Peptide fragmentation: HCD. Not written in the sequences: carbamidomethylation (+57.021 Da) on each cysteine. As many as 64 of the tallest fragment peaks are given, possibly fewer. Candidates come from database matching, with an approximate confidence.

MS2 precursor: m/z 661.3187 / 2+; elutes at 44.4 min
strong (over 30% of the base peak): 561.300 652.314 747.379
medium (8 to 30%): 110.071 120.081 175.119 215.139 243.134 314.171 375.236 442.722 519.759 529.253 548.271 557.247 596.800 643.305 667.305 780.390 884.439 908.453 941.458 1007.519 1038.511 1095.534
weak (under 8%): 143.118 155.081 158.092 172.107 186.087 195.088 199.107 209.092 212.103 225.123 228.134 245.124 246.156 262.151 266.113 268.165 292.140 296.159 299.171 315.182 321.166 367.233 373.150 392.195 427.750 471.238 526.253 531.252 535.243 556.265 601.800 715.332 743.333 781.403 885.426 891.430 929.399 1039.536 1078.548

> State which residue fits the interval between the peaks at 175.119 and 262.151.
Spacing 87.032 -> serine (S), residue mass 87.032.

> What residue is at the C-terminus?
R, that is, arginine.

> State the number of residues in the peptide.
The peptide has 12 residues.

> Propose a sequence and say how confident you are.
- EPGPGHWGELSR	very strong, 99%

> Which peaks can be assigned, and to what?
110.071: imm H | 155.081: PG internal | 158.092: y1-NH3 | 175.119: y1 | 195.088: GH internal | 199.107: a2 | 209.092: b2-H2O | 212.103: GPG internal | 215.139: EL-CO internal | 225.123: EL-H2O internal | 243.134: EL internal | 245.124: y2-NH3 | 262.151: y2 | 266.113: b3-H2O | 292.140: PGH internal | 373.150: WGE internal | 375.236: y3 | 442.722: y7++ | 471.238: y8++ | 519.759: y9++ | 535.243: PGHWG internal | 548.271: y10++ | 557.247: b6-H2O | 561.300: y5 | 596.800: y11++ | 652.314: precursor-H2O++ | 743.333: b7-H2O | 747.379: y6 | 884.439: y7 | 929.399: b9-H2O | 941.458: y8 | 1038.511: y9 | 1095.534: y10

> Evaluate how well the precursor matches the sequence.
Theoretical m/z = 661.3178, thus error = +1.3 ppm.

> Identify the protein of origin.
Coiled-coil domain-containing protein 97 (CCDC97, Q96F63), residues 19 to 30.

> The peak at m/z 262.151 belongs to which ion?
m/z 262.151: y2, the last 2 residues (SR), charge 1+.

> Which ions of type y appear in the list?
y1, y2, y3, y5, y6, y7, y8, y9, y10 and y11.